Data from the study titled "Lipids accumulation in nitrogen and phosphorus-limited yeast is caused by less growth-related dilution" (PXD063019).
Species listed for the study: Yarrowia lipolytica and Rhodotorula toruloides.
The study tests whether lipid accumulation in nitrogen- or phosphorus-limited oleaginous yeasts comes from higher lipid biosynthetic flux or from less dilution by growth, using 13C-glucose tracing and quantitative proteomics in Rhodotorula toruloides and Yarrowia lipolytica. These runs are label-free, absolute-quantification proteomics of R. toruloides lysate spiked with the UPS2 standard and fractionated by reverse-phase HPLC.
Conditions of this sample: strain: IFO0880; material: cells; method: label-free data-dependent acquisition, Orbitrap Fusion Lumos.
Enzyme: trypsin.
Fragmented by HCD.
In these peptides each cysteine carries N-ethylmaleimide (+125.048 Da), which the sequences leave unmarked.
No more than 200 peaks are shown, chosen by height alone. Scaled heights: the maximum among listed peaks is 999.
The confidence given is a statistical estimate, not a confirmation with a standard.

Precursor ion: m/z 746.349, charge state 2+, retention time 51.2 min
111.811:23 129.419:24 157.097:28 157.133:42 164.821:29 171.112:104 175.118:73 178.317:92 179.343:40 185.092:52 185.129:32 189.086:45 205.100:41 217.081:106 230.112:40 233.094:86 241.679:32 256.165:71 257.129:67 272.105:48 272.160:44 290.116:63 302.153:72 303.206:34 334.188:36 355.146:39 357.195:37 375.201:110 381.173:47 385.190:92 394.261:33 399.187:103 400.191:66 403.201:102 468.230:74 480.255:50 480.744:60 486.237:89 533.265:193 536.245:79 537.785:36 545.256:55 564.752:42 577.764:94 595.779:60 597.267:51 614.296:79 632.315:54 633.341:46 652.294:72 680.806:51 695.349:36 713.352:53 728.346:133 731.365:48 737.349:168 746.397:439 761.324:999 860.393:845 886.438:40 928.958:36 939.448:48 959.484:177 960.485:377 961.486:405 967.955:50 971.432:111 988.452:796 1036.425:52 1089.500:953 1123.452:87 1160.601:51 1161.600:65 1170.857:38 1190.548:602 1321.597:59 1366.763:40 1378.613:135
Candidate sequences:
1) LGMTTQVCSAAER [99%]
Mods: only the fixed ones
Molecular formula: C60H102N18O22S2
Explained intensity: 64%
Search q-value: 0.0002
Measured neutral mass: 1490.683 Da
Stretches of unproven order: S9-A10, A11-E12
Annotation: 171.112 = b2 | 175.118 = y1 | 205.100 = internal-MT-CO | 230.112 = internal-TQ | 233.094 = internal-MT | 272.105 = internal-GMT-H2O | 290.116 = internal-GMT | 302.153 = b3 | 357.195 = y3-H2O | 375.201 = y3 | 381.173 = y6^2+ | 385.190 = b4-H2O | 403.201 = b4 | 486.237 = b5-H2O | 533.265 = y5 | 536.245 = y9-H2O^2+ | 545.256 = y9^2+ | 595.779 = y10^2+ | 614.296 = b6-H2O | 632.315 = b6 | 652.294 = y11-H2O^2+ | 680.806 = y12-H2O^2+ | 713.352 = b7-H2O | 731.365 = b7 | 737.349 = prec-H2O^2+ | 761.324 = y6 | 860.393 = y7 | 971.432 = y8-NH3 | 988.452 = y8 | 1089.500 = y9 | 1190.548 = y10 | 1321.597 = y11 | 1378.613 = y12